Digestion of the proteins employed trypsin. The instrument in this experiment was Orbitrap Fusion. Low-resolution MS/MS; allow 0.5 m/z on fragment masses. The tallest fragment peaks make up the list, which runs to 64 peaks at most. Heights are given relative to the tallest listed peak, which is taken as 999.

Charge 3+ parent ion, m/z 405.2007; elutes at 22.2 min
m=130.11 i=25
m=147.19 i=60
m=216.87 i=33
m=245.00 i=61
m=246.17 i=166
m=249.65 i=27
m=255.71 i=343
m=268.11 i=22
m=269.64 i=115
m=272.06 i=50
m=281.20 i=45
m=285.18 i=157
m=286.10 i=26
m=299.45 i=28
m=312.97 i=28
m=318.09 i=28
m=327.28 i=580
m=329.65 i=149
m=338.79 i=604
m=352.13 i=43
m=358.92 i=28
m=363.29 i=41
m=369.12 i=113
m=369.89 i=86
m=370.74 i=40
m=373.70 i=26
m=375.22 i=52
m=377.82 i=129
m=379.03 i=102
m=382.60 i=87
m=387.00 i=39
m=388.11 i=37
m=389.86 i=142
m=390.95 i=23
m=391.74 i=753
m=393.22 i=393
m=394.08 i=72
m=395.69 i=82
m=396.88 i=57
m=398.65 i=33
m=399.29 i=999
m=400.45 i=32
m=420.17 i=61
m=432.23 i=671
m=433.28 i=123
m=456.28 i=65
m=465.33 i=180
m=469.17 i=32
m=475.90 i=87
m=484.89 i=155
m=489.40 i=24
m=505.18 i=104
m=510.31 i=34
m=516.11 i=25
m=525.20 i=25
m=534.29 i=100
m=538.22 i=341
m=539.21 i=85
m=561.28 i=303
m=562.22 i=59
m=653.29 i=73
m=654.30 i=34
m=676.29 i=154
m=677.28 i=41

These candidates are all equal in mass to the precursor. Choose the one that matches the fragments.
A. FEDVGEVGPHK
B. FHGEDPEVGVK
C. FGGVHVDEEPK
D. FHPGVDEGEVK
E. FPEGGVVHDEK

Candidate D, FHPGVDEGEVK.

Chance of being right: 99%
Annotation: 130.11: y(1)-NH3, 147.19: y(1), 246.17: y(2), 269.64: b(5)²⁺, 281.20: y(5)²⁺, 285.18: b(2), 327.28: b(6)²⁺, 329.65: y(6)-H2O²⁺, 338.79: y(6)²⁺, 375.22: y(3), 391.74: b(7)²⁺, 399.29: prec-H2O³⁺, 420.17: b(8)²⁺, 432.23: y(4), 433.28: y(4)+i, 465.33: y(9)²⁺, 475.90: b(9)-H2O²⁺, 484.89: b(9)²⁺, 538.22: b(5), 539.21: b(5)+i, 561.28: y(5), 562.22: y(5)+i, 653.29: b(6), 654.30: b(6)+i, 676.29: y(6), 677.28: y(6)+i